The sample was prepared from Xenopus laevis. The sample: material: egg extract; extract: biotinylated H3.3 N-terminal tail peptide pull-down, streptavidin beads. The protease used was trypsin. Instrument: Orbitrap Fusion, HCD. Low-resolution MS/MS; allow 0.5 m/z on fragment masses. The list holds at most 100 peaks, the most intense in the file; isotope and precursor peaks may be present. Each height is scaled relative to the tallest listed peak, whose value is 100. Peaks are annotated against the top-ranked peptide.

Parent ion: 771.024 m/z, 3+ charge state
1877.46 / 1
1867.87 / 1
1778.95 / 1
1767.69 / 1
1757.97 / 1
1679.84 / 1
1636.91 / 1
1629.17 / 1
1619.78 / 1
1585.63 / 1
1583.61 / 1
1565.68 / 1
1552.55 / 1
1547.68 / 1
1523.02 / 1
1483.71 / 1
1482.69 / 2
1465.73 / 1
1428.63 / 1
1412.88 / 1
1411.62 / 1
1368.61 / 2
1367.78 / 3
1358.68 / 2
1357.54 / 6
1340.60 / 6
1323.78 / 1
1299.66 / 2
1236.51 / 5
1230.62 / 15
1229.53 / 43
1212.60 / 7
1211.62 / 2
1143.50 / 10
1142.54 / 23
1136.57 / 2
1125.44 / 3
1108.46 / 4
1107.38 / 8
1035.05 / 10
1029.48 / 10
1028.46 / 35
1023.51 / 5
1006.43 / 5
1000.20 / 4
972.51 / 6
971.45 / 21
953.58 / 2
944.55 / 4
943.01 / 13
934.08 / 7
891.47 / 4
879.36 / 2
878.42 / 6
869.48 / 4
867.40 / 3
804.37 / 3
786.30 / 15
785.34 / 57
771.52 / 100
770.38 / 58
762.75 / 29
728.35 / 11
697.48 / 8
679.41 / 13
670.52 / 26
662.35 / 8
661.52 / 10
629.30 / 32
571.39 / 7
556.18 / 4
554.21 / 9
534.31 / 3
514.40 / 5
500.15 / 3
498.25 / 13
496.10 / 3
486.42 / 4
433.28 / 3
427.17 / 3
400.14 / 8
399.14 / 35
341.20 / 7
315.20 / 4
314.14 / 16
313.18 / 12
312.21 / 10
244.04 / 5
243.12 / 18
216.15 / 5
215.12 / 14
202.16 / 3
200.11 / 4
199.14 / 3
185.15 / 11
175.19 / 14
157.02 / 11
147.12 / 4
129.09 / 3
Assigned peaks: y1-H2O (129.09), y1 (147.12), a2 (215.12), b2 (243.12), b3 (314.14), b4 (427.17), y4 (433.28), y5 (534.31), y12++ (554.21), b5 (556.18), y19+++ (629.30), b7 (728.35), y9 (804.37), y18-H2O++ (869.48), y18++ (878.42), y10 (891.47), y19-H2O++ (934.08), y19++ (943.01), b9 (944.55), y11 (1006.43), y21++ (1035.05), y12 (1107.38), y12 isotope (1108.46), y13 (1236.51), y14 (1367.78), y14 isotope (1368.61), y15 (1482.69), y15 isotope (1483.71), y16 (1583.61)
Suggested sequence: LEAIEGDTDMETDSGAAATASKK
Match probability: 0.99
Not ruled out: nothing close
Modified residues: none | Calculated monoisotopic mass: 2310.0533 Da | Share of listed intensity explained: 22% | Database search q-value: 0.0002 | Protein: Ubiquitin carboxyl-terminal hydrolase (XELAEV_18031896mg, A0A974CQ80) | Organism: Xenopus laevis | Residues whose order the peaks leave open: L1-E2, G6-D7, G15-A18, A20-K22